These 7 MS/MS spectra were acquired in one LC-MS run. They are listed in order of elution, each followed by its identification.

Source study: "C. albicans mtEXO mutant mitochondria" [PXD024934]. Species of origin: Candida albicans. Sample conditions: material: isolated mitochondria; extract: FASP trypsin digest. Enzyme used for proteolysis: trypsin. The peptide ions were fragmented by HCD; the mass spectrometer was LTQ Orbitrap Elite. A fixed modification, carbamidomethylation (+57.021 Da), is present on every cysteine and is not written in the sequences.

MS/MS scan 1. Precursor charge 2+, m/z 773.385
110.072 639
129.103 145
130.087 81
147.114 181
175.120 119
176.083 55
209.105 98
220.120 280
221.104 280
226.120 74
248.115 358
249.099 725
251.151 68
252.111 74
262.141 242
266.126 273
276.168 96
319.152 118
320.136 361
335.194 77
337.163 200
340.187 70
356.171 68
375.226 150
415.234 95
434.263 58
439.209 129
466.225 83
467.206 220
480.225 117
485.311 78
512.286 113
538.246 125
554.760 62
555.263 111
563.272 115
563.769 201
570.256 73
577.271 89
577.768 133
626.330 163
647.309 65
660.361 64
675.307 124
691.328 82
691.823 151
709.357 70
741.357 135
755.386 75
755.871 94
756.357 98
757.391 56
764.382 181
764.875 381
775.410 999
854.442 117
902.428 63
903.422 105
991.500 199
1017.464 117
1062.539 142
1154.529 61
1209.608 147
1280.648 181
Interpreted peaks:
147.114 → y1 +K
262.141 → y2 +D
375.226 → y3 +L
512.286 → y4 +H
626.330 → y5 +N
741.357 → y6 +D
854.442 → y7 +I
991.500 → y8 +H
1062.539 → y9 +A
1209.608 → y10 +F
1280.648 → y11 +A
709.357 → y12(2+) +H
266.126 → b2 +QH
337.163 → b3 +A
129.103 → y1-H2O
130.087 → y1-NH3
248.115 → b2-H2O
249.099 → b2-NH3
319.152 → b3-H2O
320.136 → b3-NH3
466.225 → b4-H2O
467.206 → b4-NH3
538.246 → b5-NH3
675.307 → b6-NH3
902.428 → b8-H2O
903.422 → b8-NH3
1017.464 → b9-NH3
1154.529 → b10-NH3
577.271 → b10-H2O(2+)
577.768 → b10-NH3(2+)
691.328 → b12-H2O(2+)
691.823 → b12-NH3(2+)
764.382 → p-H2O(2+)
764.875 → p-NH3(2+)
209.105 → int. HA
251.151 → int. HI
252.111 → int. NH
356.171 → int. HAF
480.225 → int. HIDN
110.072 → immonium H
Proposed peptides: {"QHAFAHIDNHLDK": "99%"}
Chemical formula: C68H100N22O20 | Source protein: Elongation factor 3 (CEF3, P25997) | Measured neutral mass: 1544.755 Da | Stretches of unproven order: none

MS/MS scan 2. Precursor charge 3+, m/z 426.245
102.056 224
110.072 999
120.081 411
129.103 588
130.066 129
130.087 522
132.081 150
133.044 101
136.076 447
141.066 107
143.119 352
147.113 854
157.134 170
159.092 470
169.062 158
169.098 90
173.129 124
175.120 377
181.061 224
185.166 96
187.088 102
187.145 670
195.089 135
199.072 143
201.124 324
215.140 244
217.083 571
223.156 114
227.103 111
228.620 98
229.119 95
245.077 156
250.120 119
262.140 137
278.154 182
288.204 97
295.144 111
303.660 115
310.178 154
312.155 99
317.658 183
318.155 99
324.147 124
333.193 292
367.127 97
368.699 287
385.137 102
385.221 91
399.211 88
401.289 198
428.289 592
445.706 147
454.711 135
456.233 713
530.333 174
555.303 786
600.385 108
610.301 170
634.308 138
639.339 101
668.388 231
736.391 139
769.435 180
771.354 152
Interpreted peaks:
175.120 → y1 +R
288.204 → y2 +I
401.289 → y3 +I
530.333 → y4 +E
634.308 → b5
317.658 → b5(2+)
102.056 → immonium E
110.072 → immonium H
Proposed peptides: {"HREPNLEIIR": "90%"}
Chemical formula: C55H93N19O16 | Source protein: Acetyl-CoA carboxylase (ACC1, A0A1D8PRR7) | Measured neutral mass: 1275.713 Da | Stretches of unproven order: H1-N5

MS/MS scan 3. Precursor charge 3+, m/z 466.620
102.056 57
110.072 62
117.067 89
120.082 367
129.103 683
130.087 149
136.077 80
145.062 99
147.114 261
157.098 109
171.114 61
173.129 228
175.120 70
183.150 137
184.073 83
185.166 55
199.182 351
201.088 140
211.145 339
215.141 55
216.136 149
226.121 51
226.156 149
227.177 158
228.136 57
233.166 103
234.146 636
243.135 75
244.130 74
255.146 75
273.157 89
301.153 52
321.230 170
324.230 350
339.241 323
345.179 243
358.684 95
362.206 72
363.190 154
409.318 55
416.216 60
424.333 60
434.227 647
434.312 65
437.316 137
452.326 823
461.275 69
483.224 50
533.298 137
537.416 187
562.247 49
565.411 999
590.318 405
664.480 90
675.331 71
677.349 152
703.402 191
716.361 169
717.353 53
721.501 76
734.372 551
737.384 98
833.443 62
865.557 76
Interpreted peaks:
147.114 → y1 +K
234.146 → y2 +S
363.190 → y3 +E
434.227 → y4 +A
533.298 → y5 +V
590.318 → y6 +G
677.349 → y7 +S
734.372 → y8 +G
833.443 → y9 +V
226.156 → b2 +KP
339.241 → b3 +L
452.326 → b4 +I
565.411 → b5 +I
664.480 → b6 +V
721.501 → b7 +G
865.557 → b9 +SG
129.103 → y1-H2O
130.087 → y1-NH3
216.136 → y2-H2O
345.179 → y3-H2O
416.216 → y4-H2O
716.361 → y8-H2O
358.684 → y8-H2O(2+)
321.230 → b3-H2O
434.312 → b4-H2O
324.230 → b6-NH3(2+)
424.333 → a4
537.416 → a5
117.067 → int. GS-CO
145.062 → int. GS
157.098 → int. VG
171.114 → int. VA
183.150 → int. PL-CO
199.182 → int. LI-CO
201.088 → int. AE
211.145 → int. PL
226.121 → int. VGS-H2O
227.177 → int. LI
228.136 → int. GVA
244.130 → int. VGS
301.153 → int. VGSG
437.316 → int. PLII
102.056 → immonium E
Proposed peptides: {"KPLIIVGSGVAESK": "99%"}
Chemical formula: C63H112N16O19 | Source protein: NADH-ubiquinone oxidoreductase 78 kDa subunit, mitochondrial (CAALFM_CR10140WA, A0A1D8PU51) | Measured neutral mass: 1396.838 Da | Stretches of unproven order: K1-P2

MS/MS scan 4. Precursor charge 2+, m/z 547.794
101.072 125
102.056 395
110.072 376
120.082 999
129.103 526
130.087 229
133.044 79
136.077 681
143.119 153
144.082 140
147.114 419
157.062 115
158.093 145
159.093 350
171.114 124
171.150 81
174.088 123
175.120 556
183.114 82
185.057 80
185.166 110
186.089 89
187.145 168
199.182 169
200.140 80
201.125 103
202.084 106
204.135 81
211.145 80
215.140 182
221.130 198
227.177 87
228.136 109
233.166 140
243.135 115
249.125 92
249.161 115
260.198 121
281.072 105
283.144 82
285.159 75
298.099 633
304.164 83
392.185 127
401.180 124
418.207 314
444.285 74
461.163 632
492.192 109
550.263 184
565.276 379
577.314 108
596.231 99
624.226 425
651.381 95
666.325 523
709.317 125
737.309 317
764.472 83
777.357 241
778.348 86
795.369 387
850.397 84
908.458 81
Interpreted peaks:
147.114 → y1 +K
260.198 → y2 +I
651.381 → y5 +YDL
202.084 → b2 +NS
129.103 → y1-H2O
130.087 → y1-NH3
185.057 → b2-NH3
174.088 → a2
102.056 → immonium E
136.077 → immonium Y
Proposed peptides: {"NSELYDLIK": "90%"}
Chemical formula: C49H79N11O17 | Source protein: Glycolipid 2-alpha-mannosyltransferase 2 (MNT2, P46592) | Measured neutral mass: 1093.573 Da | Stretches of unproven order: N1-S2, E3-L4, Y5-L7

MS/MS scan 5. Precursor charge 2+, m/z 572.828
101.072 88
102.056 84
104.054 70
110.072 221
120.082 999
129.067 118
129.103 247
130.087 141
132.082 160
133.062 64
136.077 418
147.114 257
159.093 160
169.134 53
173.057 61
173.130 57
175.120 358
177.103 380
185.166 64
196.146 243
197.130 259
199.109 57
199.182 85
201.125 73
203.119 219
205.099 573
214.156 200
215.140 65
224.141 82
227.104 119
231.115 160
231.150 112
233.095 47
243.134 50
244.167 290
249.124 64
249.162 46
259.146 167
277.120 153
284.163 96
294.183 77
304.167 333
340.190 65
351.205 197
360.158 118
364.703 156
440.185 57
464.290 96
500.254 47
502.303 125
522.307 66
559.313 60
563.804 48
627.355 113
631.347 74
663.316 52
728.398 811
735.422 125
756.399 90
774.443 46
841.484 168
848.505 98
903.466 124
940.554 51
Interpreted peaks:
175.120 → y1 +R
502.303 → y4 +IVD
631.347 → y5 +E
728.398 → y6 +P
364.703 → y6(2+)
841.484 → y7 +L
940.554 → y8 +V
205.099 → b2 +GF
304.167 → b3 +V
177.103 → a2
340.190 → int. LPE
102.056 → immonium E
120.082 → immonium F
Proposed peptides: {"GFVLPEIVDR": "90%"}
Chemical formula: C53H85N13O15 | Source protein: RING-type E3 ubiquitin transferase (CAALFM_C304970CA, Q5AND8) | Measured neutral mass: 1143.641 Da | Stretches of unproven order: G1-F2, I7-D9
Probably mixed in: QIFEYIGFK, 2+, precursor 572.81. Ions: y1 147.114, y2 294.183, y3 351.205, y4 464.290, y5 627.355, y6 756.399, y7 903.466

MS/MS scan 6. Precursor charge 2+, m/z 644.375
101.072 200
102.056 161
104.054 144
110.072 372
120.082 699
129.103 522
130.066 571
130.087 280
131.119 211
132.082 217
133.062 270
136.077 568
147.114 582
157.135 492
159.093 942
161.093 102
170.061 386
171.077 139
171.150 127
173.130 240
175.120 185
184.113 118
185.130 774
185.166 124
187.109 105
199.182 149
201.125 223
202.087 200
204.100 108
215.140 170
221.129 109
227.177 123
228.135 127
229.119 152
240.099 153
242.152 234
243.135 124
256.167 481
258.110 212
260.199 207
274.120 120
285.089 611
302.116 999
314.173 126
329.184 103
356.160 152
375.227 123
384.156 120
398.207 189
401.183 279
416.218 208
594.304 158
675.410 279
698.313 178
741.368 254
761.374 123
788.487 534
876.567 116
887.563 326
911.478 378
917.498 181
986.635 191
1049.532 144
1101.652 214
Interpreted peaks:
147.114 → y1 +K
260.199 → y2 +I
675.410 → y6
788.487 → y7 +L
887.563 → y8 +V
986.635 → y9 +V
1101.652 → y10 +D
302.116 → b2 +WD
401.183 → b3 +V
129.103 → y1-H2O
130.087 → y1-NH3
274.120 → a2
314.173 → int. DVV
329.184 → int. NTL
416.218 → int. LSNT
159.093 → immonium W
Proposed peptides: {"WDVVLSNTLIK": "99%"}
Chemical formula: C60H98N14O17 | Source protein: MICOS complex subunit MIC10 (CAALFM_C404970CA, A0A1D8PM81) | Measured neutral mass: 1286.735 Da | Stretches of unproven order: S6-L9

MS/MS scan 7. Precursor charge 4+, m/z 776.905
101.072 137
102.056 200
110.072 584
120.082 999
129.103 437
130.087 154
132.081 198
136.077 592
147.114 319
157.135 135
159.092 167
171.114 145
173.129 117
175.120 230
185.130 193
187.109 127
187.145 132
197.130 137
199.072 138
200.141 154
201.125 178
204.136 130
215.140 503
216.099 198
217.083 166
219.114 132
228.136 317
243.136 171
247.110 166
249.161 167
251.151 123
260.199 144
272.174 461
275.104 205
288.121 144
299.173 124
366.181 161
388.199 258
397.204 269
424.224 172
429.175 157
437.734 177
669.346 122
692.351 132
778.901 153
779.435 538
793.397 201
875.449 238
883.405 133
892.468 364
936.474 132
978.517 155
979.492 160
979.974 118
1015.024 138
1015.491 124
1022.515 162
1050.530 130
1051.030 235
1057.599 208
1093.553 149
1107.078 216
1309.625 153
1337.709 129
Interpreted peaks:
147.114 → y1 +K
260.199 → y2 +L
1057.599 → y10
979.492 → y18(2+)
1050.530 → y20(2+) +AA
1107.078 → y21(2+) +I
251.151 → b2 +HL
692.351 → b6
793.397 → b7 +T
397.204 → b7(2+)
892.468 → b8 +V
129.103 → y1-H2O
130.087 → y1-NH3
388.199 → b7-H2O(2+)
875.449 → b8-NH3
437.734 → b8-H2O(2+)
216.099 → int. ASG
299.173 → int. ANL
102.056 → immonium E
110.072 → immonium H
120.082 → immonium F
1051.030 → y20(2+) M+1
Proposed peptides: {"HLVNNNTVIAASGNFDHDKLADAIEANLK": "90%"}
Chemical formula: C134H214N40O45 | Source protein: Cytochrome b-c1 complex reductase subunit, mitochondrial (COR1, A0A1D8PP59) | Measured neutral mass: 3103.591 Da | Stretches of unproven order: H1-L2, V3-N6, S12-K19, L20-N27